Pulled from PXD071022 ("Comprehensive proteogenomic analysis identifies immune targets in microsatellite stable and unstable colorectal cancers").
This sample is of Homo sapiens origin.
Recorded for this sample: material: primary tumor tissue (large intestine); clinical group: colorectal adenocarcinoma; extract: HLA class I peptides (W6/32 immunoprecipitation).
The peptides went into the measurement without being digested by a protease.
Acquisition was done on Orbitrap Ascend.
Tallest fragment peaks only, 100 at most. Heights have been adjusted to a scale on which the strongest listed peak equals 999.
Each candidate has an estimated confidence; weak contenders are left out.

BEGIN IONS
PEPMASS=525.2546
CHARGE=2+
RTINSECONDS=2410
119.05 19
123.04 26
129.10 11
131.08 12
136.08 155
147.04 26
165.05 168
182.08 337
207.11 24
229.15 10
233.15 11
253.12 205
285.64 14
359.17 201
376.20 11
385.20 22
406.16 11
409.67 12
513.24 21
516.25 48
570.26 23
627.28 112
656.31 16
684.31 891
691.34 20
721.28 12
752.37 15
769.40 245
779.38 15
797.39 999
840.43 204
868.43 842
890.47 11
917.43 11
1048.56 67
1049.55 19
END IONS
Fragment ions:
182.08 y1 +Y
253.12 y2 +A
691.34 y8
359.17 b3 +RSD
513.24 b5 +PG
570.26 b6 +G
285.64 b6^2
627.28 b7 +G
684.31 b8 +G
797.39 b9 +L
868.43 b10 +A
779.38 b9-H2O
656.31 a8
769.40 a9
840.43 a10
516.25 p-H2O^2
136.08 imm Y
Top hit: RSDPGGGGLAY
ID confidence: 0.99
Precursor error: +0.8 ppm | Bond coverage: 7 of 10 | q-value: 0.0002 | Observed mass: 1048.495 Da | Residues whose order the peaks leave open: R1-D3, P4-G5